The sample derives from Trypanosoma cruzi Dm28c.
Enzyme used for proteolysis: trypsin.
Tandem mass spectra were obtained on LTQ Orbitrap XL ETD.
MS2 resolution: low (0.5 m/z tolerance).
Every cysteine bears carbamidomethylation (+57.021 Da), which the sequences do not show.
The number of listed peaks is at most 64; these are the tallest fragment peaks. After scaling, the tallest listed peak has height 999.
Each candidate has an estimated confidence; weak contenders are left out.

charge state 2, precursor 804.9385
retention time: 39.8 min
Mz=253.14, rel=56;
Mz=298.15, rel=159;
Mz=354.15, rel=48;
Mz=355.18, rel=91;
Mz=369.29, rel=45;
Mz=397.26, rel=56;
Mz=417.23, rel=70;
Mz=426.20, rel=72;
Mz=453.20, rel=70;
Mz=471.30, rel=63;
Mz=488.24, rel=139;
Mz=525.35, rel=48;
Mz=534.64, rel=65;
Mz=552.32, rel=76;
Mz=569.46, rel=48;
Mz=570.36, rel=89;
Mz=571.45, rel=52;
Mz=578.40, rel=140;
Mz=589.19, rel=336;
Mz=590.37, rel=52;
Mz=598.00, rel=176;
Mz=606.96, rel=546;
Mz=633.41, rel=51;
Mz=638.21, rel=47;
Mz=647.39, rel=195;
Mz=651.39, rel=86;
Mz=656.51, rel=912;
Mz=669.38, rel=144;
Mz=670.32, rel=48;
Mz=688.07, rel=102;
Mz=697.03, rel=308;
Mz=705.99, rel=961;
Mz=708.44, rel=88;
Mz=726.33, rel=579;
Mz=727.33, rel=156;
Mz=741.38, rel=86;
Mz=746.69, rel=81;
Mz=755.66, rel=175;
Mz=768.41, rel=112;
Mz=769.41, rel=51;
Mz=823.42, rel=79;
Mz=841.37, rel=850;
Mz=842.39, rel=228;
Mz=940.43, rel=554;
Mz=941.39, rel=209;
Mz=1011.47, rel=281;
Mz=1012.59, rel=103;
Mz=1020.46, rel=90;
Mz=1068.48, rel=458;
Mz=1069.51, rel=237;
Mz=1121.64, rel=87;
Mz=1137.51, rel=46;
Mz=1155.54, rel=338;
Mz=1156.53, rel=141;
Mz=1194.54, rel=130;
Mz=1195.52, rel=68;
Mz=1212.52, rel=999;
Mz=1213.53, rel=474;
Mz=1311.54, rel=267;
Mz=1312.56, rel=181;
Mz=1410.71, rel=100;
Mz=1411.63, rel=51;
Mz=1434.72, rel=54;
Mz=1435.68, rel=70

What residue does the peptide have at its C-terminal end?
R = arginine.

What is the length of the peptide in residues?
Its length is 16 residues.

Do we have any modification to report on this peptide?
No reportable modification.

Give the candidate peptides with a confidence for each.
VVVVGSGAVDHTALER
Chance of being right: 99%

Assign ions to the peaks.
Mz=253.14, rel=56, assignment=n/a;
Mz=298.15, rel=159, assignment=b3;
Mz=354.15, rel=48, assignment=n/a;
Mz=355.18, rel=91, assignment=n/a;
Mz=369.29, rel=45, assignment=a4;
Mz=397.26, rel=56, assignment=b4;
Mz=417.23, rel=70, assignment=y3;
Mz=426.20, rel=72, assignment=a5;
Mz=453.20, rel=70, assignment=n/a;
Mz=471.30, rel=63, assignment=n/a;
Mz=488.24, rel=139, assignment=y4;
Mz=525.35, rel=48, assignment=n/a;
Mz=534.64, rel=65, assignment=y10(2+);
Mz=552.32, rel=76, assignment=n/a;
Mz=569.46, rel=48, assignment=n/a;
Mz=570.36, rel=89, assignment=a7;
Mz=571.45, rel=52, assignment=n/a;
Mz=578.40, rel=140, assignment=y11(2+);
Mz=589.19, rel=336, assignment=y5;
Mz=590.37, rel=52, assignment=y5 iso1;
Mz=598.00, rel=176, assignment=n/a;
Mz=606.96, rel=546, assignment=y12(2+);
Mz=633.41, rel=51, assignment=n/a;
Mz=638.21, rel=47, assignment=n/a;
Mz=647.39, rel=195, assignment=y13-H2O(2+);
Mz=651.39, rel=86, assignment=b8-H2O;
Mz=656.51, rel=912, assignment=y13(2+);
Mz=669.38, rel=144, assignment=b8;
Mz=670.32, rel=48, assignment=b8 iso1;
Mz=688.07, rel=102, assignment=n/a;
Mz=697.03, rel=308, assignment=y14-H2O(2+);
Mz=705.99, rel=961, assignment=y14(2+);
Mz=708.44, rel=88, assignment=n/a;
Mz=726.33, rel=579, assignment=y6;
Mz=727.33, rel=156, assignment=y6 iso1;
Mz=741.38, rel=86, assignment=n/a;
Mz=746.69, rel=81, assignment=n/a;
Mz=755.66, rel=175, assignment=y15(2+);
Mz=768.41, rel=112, assignment=b9;
Mz=769.41, rel=51, assignment=b9 iso1;
Mz=823.42, rel=79, assignment=y7-H2O;
Mz=841.37, rel=850, assignment=y7;
Mz=842.39, rel=228, assignment=y7 iso1;
Mz=940.43, rel=554, assignment=y8;
Mz=941.39, rel=209, assignment=y8 iso1;
Mz=1011.47, rel=281, assignment=y9;
Mz=1012.59, rel=103, assignment=y9 iso1;
Mz=1020.46, rel=90, assignment=b11;
Mz=1068.48, rel=458, assignment=y10;
Mz=1069.51, rel=237, assignment=y10 iso1;
Mz=1121.64, rel=87, assignment=b12;
Mz=1137.51, rel=46, assignment=y11-H2O;
Mz=1155.54, rel=338, assignment=y11;
Mz=1156.53, rel=141, assignment=y11 iso1;
Mz=1194.54, rel=130, assignment=y12-H2O;
Mz=1195.52, rel=68, assignment=n/a;
Mz=1212.52, rel=999, assignment=y12;
Mz=1213.53, rel=474, assignment=y12 iso1;
Mz=1311.54, rel=267, assignment=y13;
Mz=1312.56, rel=181, assignment=y13 iso1;
Mz=1410.71, rel=100, assignment=y14;
Mz=1411.63, rel=51, assignment=y14 iso1;
Mz=1434.72, rel=54, assignment=b15;
Mz=1435.68, rel=70, assignment=n/a

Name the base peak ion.
Assignment for m/z 1212.52: y12, i.e. the last 12 residues (GSGAVDHTALER), charge 1+.